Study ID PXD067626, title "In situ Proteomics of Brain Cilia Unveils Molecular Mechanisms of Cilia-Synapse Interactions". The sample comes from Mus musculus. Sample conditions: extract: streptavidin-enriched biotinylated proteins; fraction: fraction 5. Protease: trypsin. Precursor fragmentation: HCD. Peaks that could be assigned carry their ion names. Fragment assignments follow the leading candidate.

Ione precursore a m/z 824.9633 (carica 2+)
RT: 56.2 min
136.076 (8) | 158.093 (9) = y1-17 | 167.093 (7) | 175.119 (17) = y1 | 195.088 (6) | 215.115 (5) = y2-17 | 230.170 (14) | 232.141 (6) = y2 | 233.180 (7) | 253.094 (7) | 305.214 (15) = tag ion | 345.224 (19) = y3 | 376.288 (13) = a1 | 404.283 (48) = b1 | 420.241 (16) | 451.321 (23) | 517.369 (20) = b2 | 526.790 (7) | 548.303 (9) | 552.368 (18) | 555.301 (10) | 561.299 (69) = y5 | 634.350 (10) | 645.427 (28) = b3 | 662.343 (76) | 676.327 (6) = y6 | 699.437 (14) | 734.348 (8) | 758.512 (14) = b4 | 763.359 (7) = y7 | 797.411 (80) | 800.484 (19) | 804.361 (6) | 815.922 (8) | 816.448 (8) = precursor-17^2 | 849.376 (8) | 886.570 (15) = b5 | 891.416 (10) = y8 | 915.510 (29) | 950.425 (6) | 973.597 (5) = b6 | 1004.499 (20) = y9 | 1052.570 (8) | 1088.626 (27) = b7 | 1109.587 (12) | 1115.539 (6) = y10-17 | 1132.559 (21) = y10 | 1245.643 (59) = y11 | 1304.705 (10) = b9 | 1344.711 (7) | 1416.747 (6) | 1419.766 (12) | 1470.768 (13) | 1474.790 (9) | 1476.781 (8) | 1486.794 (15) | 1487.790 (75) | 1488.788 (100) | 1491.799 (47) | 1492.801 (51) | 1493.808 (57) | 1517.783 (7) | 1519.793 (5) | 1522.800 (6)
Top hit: (+304.21)-VLQLQSDSELGR
Est. probability: 99%
Runners-up: -
PTMs: a TMTpro tag on the N-terminus
Molecular formula: C64[13C]7H122N18[15N]2O24
Error: +0.2 ppm
Bond coverage: 10 of 11
Protein: Cytoplasmic dynein 1 intermediate chain 1 (Dync1i1, O88485)
Protein's organism: Mus musculus
Measured neutral mass: 1647.912 Da